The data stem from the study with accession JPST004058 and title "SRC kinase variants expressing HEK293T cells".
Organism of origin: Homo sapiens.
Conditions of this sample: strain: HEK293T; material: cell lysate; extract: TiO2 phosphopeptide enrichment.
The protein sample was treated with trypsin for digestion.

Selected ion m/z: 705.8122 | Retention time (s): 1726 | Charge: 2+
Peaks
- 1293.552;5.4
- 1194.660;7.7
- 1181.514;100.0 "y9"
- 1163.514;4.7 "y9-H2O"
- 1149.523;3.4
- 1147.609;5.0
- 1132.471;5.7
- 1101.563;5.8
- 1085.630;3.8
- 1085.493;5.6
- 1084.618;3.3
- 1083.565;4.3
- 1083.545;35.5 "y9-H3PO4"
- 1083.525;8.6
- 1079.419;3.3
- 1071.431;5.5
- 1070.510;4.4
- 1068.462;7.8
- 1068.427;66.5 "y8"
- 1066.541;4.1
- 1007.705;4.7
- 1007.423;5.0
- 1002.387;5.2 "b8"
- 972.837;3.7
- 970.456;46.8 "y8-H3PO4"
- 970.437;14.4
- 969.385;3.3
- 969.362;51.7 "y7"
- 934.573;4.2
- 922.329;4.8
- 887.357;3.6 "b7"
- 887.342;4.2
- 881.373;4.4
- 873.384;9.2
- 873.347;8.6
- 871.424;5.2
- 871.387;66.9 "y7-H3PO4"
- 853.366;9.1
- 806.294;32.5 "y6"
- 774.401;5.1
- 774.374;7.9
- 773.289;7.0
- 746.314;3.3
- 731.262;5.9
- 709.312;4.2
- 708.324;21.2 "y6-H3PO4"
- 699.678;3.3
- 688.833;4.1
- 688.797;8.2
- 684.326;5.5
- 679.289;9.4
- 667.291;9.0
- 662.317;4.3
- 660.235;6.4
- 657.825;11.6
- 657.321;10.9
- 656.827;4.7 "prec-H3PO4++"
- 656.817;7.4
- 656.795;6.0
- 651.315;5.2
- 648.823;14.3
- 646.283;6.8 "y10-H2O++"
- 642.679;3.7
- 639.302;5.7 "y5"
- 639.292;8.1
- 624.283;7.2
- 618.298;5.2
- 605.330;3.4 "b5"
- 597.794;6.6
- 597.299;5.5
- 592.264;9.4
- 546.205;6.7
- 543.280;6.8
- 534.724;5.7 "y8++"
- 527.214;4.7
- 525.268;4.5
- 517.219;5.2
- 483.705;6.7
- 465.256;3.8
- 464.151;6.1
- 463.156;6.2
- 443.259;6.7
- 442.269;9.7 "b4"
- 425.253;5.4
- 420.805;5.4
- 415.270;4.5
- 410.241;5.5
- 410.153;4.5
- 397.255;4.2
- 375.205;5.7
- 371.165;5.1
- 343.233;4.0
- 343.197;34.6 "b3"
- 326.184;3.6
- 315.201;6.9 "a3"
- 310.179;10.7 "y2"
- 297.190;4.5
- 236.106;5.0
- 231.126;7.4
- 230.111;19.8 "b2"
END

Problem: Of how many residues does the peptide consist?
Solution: The peptide has 11 residues.

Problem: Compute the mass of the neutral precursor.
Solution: The value is 1409.610 Da, the product of (m/z − 1.00728) and 2.

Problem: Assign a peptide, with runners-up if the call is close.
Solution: TQIVYS(ph)DDVYK (prob. 0.99)

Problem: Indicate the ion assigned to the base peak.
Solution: Peak at m/z 1181.514, assigned y9: the last 9 residues (IVYSDDVYK), charge 1+.

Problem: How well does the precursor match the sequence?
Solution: Against the calculated m/z of 705.8131, the error is -1.2 ppm.

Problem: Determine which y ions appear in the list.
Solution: y2, y5, y6, y7, y8 and y9.

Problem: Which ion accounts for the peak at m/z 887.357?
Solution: Peak m/z 887.357 -> b7: the first 7 residues (TQIVYSD), charge 1+.